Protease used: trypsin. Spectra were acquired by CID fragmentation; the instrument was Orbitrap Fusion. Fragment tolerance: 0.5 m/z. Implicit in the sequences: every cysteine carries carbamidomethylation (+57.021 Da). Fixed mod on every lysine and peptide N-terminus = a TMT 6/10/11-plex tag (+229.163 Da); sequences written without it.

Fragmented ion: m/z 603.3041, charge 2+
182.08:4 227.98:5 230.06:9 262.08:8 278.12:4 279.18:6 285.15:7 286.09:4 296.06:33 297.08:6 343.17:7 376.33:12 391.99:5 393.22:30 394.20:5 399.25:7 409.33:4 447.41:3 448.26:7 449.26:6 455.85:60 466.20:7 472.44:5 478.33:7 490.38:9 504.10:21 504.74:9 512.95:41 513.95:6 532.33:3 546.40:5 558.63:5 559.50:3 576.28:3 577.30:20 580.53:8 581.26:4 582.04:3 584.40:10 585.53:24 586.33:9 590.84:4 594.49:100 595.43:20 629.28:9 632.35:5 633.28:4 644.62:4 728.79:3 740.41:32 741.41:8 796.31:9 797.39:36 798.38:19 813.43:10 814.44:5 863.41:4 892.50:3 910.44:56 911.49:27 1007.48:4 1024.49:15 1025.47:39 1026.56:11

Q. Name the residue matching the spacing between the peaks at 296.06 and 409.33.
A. Gap 113.27: leucine or isoleucine (L/I), residue mass 113.08.

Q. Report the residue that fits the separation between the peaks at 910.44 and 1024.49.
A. gap=114.05; residue=asparagine (N); residue mass=114.04

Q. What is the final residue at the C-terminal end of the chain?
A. Tyrosine, i.e. Y.

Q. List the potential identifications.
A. YPSYGLNY, very high, 99%

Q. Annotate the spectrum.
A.
ion	m/z
y1	182.08
y2-H2O	278.12
y2-NH3	279.18
y2	296.06
b1	393.22
b1 isotope	394.20
y3	409.33
y4-H2O	448.26
y4	466.20
b2	490.38
b3	577.30
parent-H2O++	594.49
y5	629.28
b4	740.41
b4 isotope	741.41
y7-NH3	796.31
b5	797.39
b5 isotope	798.38
y7	813.43
y7 isotope	814.44
b6-H2O	892.50
b6	910.44
b6 isotope	911.49
b7-NH3	1007.48
b7	1024.49

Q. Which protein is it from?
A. Kappa-casein (CSN3, P02668, Bos taurus), residues 56 to 63.